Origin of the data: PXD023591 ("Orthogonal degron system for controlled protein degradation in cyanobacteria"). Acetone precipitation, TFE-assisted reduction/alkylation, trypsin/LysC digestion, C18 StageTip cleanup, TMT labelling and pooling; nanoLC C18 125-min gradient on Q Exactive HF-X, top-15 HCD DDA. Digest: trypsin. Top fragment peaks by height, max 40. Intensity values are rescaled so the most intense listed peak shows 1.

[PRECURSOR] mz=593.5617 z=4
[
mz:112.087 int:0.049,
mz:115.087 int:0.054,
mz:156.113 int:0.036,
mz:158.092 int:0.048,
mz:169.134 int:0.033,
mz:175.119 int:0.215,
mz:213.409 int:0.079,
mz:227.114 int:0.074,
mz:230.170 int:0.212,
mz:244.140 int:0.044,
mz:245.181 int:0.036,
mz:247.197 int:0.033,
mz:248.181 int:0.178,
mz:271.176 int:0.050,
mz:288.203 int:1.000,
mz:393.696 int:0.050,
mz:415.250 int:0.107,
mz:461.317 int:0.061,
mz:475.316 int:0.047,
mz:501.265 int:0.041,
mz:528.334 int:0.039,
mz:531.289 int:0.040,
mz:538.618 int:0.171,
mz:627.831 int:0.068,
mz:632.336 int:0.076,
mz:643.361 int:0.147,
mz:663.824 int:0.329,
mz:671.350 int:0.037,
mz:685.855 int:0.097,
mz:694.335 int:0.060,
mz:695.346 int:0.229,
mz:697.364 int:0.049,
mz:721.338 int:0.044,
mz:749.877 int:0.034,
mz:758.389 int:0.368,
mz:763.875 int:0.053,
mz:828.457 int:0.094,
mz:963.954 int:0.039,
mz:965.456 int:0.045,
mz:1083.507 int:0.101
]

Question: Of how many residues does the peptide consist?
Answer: Peptide length = 20 residues.

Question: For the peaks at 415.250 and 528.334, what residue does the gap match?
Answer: The gap equals 113.084 and corresponds to leucine or isoleucine (L/I), which has a residue mass of 113.084.

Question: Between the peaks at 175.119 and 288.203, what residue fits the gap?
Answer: The peaks are 113.084 apart, matching leucine or isoleucine (L/I) with residue mass 113.084.

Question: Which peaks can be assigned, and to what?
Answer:
y(1)+	175.119
y(2)+	288.203
y(5)+	531.289
y(6)+	632.336
y(8)+	828.457
y(13)++	685.855
y(15)+++	538.618
b(2)+	415.250
b(3)+	528.334
b(4)+	643.361
b(5)+	758.389
b(7)++	501.265
b(11)++	694.335
b(18)+++	695.346
y(1)-NH3+	158.092
y(2)-NH3+	271.176
b(12)-NH3++	763.875
int. SR	244.140
imm R-NH3	112.087
cleaved tag	230.170

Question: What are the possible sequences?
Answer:
1. [TMT6plex]-GQLDDSRPSSDRPVTGADLR - high

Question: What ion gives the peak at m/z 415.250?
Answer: At m/z 415.250 the ion is b(2)+, which denotes the first 2 residues (GQ), charge 1+.

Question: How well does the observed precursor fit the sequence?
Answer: +3.6 ppm, based on a calculated m/z of 593.5595.